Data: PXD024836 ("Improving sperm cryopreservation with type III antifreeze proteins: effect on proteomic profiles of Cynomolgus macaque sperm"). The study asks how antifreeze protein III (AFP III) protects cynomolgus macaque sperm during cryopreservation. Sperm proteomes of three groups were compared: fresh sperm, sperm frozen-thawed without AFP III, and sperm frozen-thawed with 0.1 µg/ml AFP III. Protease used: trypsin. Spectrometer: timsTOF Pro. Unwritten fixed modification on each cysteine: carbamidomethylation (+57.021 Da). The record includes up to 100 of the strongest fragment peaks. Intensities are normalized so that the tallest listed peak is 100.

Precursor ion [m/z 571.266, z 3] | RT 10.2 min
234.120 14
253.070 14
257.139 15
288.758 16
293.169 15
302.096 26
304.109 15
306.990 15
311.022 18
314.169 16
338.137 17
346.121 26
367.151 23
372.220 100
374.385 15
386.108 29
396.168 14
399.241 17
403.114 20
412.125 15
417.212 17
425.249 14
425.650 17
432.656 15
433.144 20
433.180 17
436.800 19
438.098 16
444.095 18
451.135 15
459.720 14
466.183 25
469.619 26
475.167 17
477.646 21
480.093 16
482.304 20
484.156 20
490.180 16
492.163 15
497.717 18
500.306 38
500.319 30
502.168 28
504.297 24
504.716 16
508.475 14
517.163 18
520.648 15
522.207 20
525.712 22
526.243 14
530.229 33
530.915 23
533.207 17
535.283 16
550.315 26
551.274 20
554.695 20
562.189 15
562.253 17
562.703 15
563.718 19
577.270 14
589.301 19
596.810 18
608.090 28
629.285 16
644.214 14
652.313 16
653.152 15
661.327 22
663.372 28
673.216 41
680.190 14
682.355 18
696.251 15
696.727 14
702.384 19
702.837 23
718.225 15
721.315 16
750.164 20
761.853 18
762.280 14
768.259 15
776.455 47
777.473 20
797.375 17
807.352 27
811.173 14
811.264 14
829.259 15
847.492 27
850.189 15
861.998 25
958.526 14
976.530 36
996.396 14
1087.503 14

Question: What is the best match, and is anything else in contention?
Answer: SSDTESEEALYKPGAK
Estimated confidence: 99%
Lower-ranked matches: -

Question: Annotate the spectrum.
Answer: 372.22 is y4, 500.32 is y5, 502.17 is b5-H2O, 596.81 is y11^2, 652.31 is y12-H2O^2, 661.33 is y12^2, 663.37 is y6, 702.84 is y13-H2O^2, 776.46 is y7, 847.49 is y8, 958.53 is y9-H2O, 976.53 is y9

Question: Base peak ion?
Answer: m/z 372.220, ion y4, the last 4 residues (PGAK), charge 1+.

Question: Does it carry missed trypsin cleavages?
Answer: Zero.

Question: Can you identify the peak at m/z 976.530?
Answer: The annotation at m/z 976.530 is y9, which stands for the last 9 residues (EALYKPGAK), charge 1+.